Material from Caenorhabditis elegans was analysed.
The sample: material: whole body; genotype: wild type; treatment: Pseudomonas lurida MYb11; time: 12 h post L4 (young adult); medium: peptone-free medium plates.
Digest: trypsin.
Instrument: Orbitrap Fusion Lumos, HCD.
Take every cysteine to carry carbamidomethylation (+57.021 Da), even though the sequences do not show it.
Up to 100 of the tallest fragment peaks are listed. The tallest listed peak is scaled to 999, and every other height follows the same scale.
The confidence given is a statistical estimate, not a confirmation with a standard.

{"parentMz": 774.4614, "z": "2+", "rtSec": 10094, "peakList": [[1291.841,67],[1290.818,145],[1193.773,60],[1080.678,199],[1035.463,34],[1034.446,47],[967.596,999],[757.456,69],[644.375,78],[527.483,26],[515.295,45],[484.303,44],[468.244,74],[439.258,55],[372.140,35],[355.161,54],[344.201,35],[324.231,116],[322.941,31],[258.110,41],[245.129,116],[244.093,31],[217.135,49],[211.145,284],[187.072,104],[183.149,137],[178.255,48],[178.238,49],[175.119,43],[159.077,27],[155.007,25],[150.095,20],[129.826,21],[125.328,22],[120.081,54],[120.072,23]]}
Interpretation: DAAPILPIIGLIGER (0.99)
Calculated monoisotopic mass: 1546.9083 Da
Error: -0.0 ppm
Cleavages seen: 8 of 14
Neutral mass: 1546.908 Da
Peak identities: 175.12 (y1); 644.38 (y6); 757.46 (y7); 967.60 (y9); 484.30 (y9^2+); 1080.68 (y10); 1193.77 (y11); 1290.82 (y12); 187.07 (b2); 258.11 (b3); 355.16 (b4); 468.24 (b5); 159.08 (a2); 183.15 (internal PI-CO); 211.15 (internal PI); 324.23 (internal PIL)